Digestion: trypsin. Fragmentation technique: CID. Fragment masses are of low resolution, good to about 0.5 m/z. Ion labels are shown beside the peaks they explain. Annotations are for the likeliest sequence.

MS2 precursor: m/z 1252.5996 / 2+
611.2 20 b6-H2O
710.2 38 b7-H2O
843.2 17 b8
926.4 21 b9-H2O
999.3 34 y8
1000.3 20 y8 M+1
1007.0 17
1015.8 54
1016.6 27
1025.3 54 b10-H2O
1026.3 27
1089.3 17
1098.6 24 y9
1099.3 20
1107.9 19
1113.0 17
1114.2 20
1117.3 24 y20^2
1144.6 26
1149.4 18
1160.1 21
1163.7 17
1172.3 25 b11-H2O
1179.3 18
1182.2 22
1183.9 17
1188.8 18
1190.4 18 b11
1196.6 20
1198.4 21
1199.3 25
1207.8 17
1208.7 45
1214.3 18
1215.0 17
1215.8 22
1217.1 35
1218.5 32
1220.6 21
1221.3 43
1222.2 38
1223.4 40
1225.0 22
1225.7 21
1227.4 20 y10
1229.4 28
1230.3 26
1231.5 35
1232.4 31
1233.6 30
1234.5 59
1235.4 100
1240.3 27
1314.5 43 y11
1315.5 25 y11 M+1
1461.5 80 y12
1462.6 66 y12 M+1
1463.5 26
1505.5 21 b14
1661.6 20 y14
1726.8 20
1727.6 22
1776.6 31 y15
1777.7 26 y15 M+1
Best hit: [Carbamidomethyl]-VNAEGTVDTVFSEVC[Carbamidomethyl]TYLDSLK, 0.35
Measured neutral mass: 2503.185 Da